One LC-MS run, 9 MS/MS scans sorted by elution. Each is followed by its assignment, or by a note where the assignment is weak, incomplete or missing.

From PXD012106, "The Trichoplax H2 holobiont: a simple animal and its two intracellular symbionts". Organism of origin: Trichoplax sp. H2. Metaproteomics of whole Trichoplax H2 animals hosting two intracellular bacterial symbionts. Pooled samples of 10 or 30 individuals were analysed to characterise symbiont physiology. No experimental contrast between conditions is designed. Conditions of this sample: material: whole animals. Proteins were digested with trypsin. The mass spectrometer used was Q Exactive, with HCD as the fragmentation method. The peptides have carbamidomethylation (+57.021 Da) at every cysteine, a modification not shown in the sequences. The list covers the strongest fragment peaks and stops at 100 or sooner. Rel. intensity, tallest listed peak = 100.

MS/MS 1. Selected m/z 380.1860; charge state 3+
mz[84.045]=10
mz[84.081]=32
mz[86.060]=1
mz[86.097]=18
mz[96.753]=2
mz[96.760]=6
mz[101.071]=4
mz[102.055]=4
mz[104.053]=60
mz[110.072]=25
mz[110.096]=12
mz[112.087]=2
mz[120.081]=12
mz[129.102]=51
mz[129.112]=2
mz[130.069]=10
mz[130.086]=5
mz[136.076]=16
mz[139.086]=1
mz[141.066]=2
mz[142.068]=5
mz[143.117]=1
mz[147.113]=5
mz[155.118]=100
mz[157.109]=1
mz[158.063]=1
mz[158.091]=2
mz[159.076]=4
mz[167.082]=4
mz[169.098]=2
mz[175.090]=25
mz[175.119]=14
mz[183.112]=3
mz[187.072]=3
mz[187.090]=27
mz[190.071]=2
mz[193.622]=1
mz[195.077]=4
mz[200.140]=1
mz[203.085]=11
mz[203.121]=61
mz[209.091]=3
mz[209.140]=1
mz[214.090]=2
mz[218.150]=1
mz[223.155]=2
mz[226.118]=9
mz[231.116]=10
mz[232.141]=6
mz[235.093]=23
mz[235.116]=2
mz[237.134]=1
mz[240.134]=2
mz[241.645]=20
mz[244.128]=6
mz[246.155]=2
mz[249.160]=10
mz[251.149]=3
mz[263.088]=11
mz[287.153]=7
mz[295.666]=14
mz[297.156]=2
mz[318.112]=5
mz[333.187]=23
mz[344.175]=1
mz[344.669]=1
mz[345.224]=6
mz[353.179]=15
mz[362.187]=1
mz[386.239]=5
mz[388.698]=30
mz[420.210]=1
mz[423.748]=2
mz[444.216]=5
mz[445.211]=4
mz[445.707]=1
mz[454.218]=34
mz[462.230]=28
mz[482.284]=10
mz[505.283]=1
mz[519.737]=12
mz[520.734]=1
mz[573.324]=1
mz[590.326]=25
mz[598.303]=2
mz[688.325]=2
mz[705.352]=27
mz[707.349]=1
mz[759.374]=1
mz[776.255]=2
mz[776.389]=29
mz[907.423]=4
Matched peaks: E-18 immonium (84.045); K-17 immonium (84.081); E immonium (102.055); M immonium (104.053); R-17 immonium (112.087); R immonium (129.112); int(TG-18) (141.066); y1-18 (157.109); y1-17 (158.091); int(TG) (159.076); int(MA-28) (175.090); y1 (175.119); int(AD) (187.072); int(MA) (203.085); a2 (203.121); b2 (231.116); y2 (232.141); int(MM-28) (235.093); int(DK) (244.128); int(MM) (263.088); y5-17^2 (287.153); y5^2 (295.666); int(MAD) (318.112); y3 (333.187); y6-18^2 (344.175); y6-17^2 (344.669); y6^2 (353.179); y7^2 (388.698); y4-18 (444.216); y8-17^2 (445.707); y8^2 (454.218); y4 (462.230); y9^2 (519.737); y5 (590.326); y6-17 (688.325); y6 (705.352); y7 (776.389); y8 (907.423)
Candidate sequences: {"VMMADKETGR picked at isotope +1": "very strong, 99%"}
Elemental formula: C45H80N14O16S2; Protein match: Solute carrier family 25 member 43 (TRIADDRAFT_36034, B3RW99); Protein positions: 94-103; Neutral mass: 1137.536 Da (M+1 peak)

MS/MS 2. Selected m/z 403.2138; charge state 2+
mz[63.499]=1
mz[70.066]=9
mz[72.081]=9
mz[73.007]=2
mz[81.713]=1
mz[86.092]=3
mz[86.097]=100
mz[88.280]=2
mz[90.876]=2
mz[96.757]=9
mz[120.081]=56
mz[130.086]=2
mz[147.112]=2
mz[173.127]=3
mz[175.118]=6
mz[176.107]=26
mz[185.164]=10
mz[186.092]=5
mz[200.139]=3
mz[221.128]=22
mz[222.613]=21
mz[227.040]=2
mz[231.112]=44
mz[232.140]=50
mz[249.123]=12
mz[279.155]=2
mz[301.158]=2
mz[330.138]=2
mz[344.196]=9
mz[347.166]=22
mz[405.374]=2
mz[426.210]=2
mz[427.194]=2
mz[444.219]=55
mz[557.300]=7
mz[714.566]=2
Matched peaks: P immonium (70.066); L/I immonium (86.097); F immonium (120.081); y1 (175.118); a2 (221.128); y4^2 (222.613); b2-18 (231.112); y2 (232.140); b2 (249.123); y5^2 (279.155); y3-17 (330.138); b3-18 (344.196); y3 (347.166); y4-18 (426.210); y4-17 (427.194); y4 (444.219); y5 (557.300)
Candidate sequences: {"FTLPN[Deamidated]GR": "very strong, 99%"}
Elemental formula: C36H56N10O11; Protein match: Adenosylhomocysteinase (TRIADDRAFT_63278, B3RVD8); Protein positions: 328-334; Neutral mass: 804.413 Da

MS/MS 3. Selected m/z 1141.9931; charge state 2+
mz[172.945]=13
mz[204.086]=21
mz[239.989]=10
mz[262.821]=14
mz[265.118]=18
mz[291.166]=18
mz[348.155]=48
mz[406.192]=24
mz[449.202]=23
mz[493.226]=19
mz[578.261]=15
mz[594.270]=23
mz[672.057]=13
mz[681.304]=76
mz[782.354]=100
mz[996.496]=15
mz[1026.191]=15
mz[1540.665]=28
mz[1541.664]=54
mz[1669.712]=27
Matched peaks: int(TY) (265.118); y3 (291.166); b3-18 (348.155); y4 (406.192); b4-18 (449.202); y5 (493.226); y6 (594.270); y7 (681.304); y8 (782.354); y10 (996.496); y15 (1540.665); y16 (1669.712)
Candidate sequences: {"TTYTFEGDDEQTLTSTSN[Deamidated]GSK": "strong, 90%"}
Elemental formula: C94H143N23O43; Protein match: Uncharacterized protein (TRIADDRAFT_59086, B3S4H4); Protein positions: 85-105; Neutral mass: 2281.972 Da

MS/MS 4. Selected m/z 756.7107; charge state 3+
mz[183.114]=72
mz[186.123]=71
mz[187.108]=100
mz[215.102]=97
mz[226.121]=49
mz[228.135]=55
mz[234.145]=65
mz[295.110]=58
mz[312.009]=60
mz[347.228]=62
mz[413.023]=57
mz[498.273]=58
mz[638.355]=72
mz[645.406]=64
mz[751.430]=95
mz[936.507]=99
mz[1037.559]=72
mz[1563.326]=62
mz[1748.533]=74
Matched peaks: y2 (234.145); y3 (347.228); y5 (638.355); y6 (751.430); y8 (936.507); y9 (1037.559)
Candidate sequences: {"FNSSN[Deamidated]GGPAVEAVTGQIYQISK": "moderate, 65%", "FN[Deamidated]SSNGGPAVEAVTGQIYQISK": "very weak, 20%"}
Protein match: phosphoglucomutase (alpha-D-glucose-1,6-bisphosphate-dependent) (TRIADDRAFT_29275, B3S4S6); Protein positions: 130-151; Neutral mass: 2267.110 Da

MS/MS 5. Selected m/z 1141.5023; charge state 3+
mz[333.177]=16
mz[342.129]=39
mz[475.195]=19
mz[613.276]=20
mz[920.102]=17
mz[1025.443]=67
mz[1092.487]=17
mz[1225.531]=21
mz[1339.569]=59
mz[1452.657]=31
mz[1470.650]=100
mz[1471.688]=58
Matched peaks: y3 (333.177); int(PDE) (342.129); y11^2 (613.276); y9 (1025.443); y11 (1225.531); y12 (1339.569); y13 (1452.657); b14 (1470.650)
Candidate sequences: {"GTNFDEAVDHIDGVPDESALNAEGYEDEVDAK picked at isotope +1": "weak, 60%", "something else": "weak, 40%"}
Neutral mass: 3421.485 Da (M+1 peak)

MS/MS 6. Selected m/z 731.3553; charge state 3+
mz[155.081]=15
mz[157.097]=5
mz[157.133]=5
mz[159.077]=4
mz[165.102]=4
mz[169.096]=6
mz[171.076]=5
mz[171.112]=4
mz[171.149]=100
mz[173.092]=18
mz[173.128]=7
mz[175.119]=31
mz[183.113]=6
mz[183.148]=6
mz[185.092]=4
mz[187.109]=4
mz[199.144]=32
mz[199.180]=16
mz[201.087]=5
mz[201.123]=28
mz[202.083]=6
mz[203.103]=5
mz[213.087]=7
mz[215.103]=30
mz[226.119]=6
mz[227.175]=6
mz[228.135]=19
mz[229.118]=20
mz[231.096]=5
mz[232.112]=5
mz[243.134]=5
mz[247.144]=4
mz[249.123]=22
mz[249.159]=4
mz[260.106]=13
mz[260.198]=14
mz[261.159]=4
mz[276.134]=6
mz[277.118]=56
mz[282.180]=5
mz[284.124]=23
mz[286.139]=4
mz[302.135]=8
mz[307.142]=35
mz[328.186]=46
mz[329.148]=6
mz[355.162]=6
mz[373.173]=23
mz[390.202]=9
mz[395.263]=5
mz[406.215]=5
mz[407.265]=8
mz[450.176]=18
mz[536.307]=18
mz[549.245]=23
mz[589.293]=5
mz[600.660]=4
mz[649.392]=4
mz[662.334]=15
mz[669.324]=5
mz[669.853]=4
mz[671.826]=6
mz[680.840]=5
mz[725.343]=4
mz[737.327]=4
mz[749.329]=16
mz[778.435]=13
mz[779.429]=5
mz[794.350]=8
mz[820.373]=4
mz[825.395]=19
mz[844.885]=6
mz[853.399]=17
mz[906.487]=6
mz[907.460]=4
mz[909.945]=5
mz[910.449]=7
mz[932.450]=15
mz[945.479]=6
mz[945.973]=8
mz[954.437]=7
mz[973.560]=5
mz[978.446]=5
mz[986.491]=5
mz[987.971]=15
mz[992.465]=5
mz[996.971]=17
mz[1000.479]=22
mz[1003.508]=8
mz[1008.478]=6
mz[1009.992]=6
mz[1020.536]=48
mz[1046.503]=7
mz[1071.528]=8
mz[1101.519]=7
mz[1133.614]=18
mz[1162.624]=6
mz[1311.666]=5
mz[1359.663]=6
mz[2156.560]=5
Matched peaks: b2-18 (155.081); b2 (173.092); y1 (175.119); b3-18 (284.124); b3 (302.135); b4-18 (355.162); b4 (373.173); y3 (450.176); y4 (549.245); y5 (662.334); parent-17^3 (725.343); y6 (825.395); y13-17^2 (844.885); y13^2 (853.399); y14^2 (909.945); y14^2 M+1 (910.449); y15^2 (945.479); y15^2 M+1 (945.973); y7 (954.437); y16^2 (1009.992); y8 (1101.519)
Candidate sequences: {"ATEAIFQSNKFEYLVCDR picked at isotope +1": "very strong, 99%"}
Elemental formula: C97H147N25O31S; Protein match: Glutathione transferase (TRIADDRAFT_58007, B3S2F5); Protein positions: 133-150; Neutral mass: 2191.044 Da (M+1 peak)

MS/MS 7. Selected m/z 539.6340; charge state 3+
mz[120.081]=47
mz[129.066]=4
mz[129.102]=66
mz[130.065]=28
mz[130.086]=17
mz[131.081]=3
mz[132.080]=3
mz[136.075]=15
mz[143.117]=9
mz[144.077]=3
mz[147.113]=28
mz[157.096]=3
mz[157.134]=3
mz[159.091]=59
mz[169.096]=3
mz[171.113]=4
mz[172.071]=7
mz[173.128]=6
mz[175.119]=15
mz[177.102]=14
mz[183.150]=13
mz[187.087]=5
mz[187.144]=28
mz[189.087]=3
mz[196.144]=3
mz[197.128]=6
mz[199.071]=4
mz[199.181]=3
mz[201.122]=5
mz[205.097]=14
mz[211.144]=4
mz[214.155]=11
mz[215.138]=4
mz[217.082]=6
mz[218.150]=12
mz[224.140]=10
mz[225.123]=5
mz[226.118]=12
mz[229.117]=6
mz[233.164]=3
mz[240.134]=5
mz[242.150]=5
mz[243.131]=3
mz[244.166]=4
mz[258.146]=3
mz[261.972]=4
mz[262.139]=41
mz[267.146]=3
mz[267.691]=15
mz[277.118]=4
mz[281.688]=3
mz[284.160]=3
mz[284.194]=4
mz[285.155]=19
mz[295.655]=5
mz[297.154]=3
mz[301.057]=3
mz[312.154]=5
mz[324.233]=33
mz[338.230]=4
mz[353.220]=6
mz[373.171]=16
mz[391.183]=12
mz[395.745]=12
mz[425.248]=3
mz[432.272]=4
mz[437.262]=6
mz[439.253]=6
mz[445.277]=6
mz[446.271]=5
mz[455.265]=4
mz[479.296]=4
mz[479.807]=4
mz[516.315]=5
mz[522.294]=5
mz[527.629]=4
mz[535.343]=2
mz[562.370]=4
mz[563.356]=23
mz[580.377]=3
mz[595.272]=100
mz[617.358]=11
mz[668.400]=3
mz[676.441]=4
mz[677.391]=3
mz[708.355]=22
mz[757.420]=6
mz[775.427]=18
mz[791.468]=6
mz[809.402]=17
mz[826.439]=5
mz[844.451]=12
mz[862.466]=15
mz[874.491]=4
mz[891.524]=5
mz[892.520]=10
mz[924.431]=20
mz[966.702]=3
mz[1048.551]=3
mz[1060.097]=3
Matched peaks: y1-18 (129.102); y1-17 (130.086); a2 (144.077); y1 (147.113); W immonium (159.091); b2 (172.071); y2-17 (201.122); y2 (218.150); b3-18 (267.146); b3 (285.155); y4 (445.277); b5 (455.265); y5 (516.315); y6 (617.358); y8-18 (757.420); y8 (775.427); y9-18 (844.451); y9 (862.466); y10 (1048.551)
Candidate sequences: {"NGLLGLWSGTTANLAK picked at isotope +1": "very strong, 99%"}
Elemental formula: C72H118N20O22; Protein match: Solute carrier family 25 member 43 (TRIADDRAFT_36034, B3RW99); Protein positions: 262-277; Neutral mass: 1615.880 Da (M+1 peak)

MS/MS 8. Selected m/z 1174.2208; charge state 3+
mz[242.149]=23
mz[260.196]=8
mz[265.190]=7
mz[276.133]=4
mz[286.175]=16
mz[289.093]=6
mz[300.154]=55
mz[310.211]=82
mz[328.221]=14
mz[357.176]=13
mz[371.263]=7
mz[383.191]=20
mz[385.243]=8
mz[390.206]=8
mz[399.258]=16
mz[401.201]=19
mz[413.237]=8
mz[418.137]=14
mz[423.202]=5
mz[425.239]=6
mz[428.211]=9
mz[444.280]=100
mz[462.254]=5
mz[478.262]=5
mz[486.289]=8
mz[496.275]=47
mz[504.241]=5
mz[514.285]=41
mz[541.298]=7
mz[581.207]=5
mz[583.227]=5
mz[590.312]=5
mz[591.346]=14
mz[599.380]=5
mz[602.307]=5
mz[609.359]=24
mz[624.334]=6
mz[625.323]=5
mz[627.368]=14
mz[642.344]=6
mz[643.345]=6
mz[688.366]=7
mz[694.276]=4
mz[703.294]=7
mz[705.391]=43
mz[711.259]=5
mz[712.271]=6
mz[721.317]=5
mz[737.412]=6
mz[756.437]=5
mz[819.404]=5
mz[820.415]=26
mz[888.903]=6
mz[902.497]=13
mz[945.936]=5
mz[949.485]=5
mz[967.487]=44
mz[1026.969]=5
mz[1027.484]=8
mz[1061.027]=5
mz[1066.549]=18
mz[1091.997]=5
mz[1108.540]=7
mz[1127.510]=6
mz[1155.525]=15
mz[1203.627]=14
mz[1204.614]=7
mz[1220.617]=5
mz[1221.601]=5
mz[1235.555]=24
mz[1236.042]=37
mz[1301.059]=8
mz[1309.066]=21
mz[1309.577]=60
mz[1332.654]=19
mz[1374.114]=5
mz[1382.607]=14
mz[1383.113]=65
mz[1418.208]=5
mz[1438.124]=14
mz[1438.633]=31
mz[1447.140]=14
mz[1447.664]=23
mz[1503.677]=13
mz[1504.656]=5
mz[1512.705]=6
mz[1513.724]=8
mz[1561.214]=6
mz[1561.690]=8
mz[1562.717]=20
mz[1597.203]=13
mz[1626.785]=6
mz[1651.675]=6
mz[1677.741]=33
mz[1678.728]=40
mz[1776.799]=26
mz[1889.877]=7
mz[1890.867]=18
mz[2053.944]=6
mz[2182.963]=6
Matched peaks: int(LQ) (242.149); y2 (260.196); int(QF) (276.133); int(TLA) (286.175); int(CGA) (289.093); int(LAD) (300.154); b3-18 (310.211); b3 (328.221); int(DLQ) (357.176); a4 (371.263); b4 (399.258); int(TLAD) (401.201); int(LADL) (413.237); int(CGAE) (418.137); int(QFF) (423.202); int(ADLQ) (428.211); y4 (444.280); a5 (486.289); b5-18 (496.275); int(DLQF) (504.241); b5 (514.285); int(QFFC) (583.227); y5 (591.346); y10^2 (602.307); b6-18 (609.359); b6 (627.368); y6-17 (688.366); y6 (705.391); b7-18 (737.412); y7 (820.415); y15^2 (888.903); b8 (902.497); y8 (967.487); y17^2 (1026.969); y9 (1066.549); y20^2 (1155.525); y21^2 (1235.555); y22^2 (1309.066); y22^2 M+1 (1309.577); y11 (1332.654); y23^2 (1382.607); y23^2 M+1 (1383.113); y24-17^2 (1438.124); y24-17^2 M+1 (1438.633); y12 (1447.664); y13 (1562.717); y14 (1677.741); y15 (1776.799); y16 (1889.877); y16 M+1 (1890.867); b18-18 (2053.944)
Candidate sequences: {"LTLADLQFFCGAEYLVDDDEHVFDNFPSLK picked at isotope +2": "very strong, 98%"}
Elemental formula: C161H232N36O51S; Protein match: Glutathione transferase (TRIADDRAFT_58007, B3S2F5); Protein positions: 151-180; Neutral mass: 3519.641 Da (M+2 peak)

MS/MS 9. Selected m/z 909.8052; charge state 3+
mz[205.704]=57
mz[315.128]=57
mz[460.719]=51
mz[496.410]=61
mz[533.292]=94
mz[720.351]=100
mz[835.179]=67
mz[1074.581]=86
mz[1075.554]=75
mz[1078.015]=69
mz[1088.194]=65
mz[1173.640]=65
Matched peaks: y5 (533.292); y10 (1074.581); y11 (1173.640)
Candidate sequences: {"NKPSEELLN[Deamidated]EAVDLVEEVIAGLSEK picked at isotope +1": "very weak, 30%", "N[Deamidated]KPSEELLNEAVDLVEEVIAGLSEK picked at isotope +1": "very weak, 15%", "NKPSEELLNEAVDLVEEVIAGLSEK picked at isotope +2": "very weak, 15%", "something else": "weak, 40%"}
The 1 Da shift has two readings: isotope or deamidation.
Neutral mass: 2726.394 Da (M+1 peak)